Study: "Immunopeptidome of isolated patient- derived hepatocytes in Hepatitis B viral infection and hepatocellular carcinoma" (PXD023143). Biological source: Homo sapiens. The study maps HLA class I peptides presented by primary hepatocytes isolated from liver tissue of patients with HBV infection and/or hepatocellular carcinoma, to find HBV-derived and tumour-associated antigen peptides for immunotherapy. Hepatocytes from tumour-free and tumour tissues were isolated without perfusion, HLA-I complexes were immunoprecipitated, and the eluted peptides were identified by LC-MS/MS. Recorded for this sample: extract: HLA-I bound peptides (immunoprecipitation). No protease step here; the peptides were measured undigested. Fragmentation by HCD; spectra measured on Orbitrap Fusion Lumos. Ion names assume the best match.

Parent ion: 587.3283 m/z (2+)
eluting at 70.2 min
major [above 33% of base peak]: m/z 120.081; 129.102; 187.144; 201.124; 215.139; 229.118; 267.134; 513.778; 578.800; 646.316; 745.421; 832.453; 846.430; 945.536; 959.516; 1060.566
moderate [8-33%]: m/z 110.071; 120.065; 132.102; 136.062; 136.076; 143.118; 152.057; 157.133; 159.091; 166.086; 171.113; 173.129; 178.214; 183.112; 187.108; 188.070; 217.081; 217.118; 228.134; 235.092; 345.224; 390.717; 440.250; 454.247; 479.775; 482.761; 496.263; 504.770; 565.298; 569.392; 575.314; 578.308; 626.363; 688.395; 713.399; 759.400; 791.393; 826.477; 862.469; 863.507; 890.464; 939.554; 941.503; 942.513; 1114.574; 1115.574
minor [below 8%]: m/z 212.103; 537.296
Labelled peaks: {"y1+": 120.07, "y2+": 235.09, "y5+": 575.31, "y6+": 688.40, "y7+": 745.42, "y8+": 832.45, "y9+": 945.54, "y10+": 1060.57, "b2+": 229.12, "b8+": 826.48, "b9+": 939.55, "y2-H2O+": 217.08, "a2+": 201.12}
Candidate sequences:
* LDLSGLRAIDT (confidence 0.99)
Modifications: none; Molecular formula: C50H88N14O18; Error: +1.7 ppm; Matched intensity: 28%; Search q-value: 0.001; Taxon: Homo sapiens; Precursor neutral mass: 1172.642 Da; Order taken from the database: R7-A8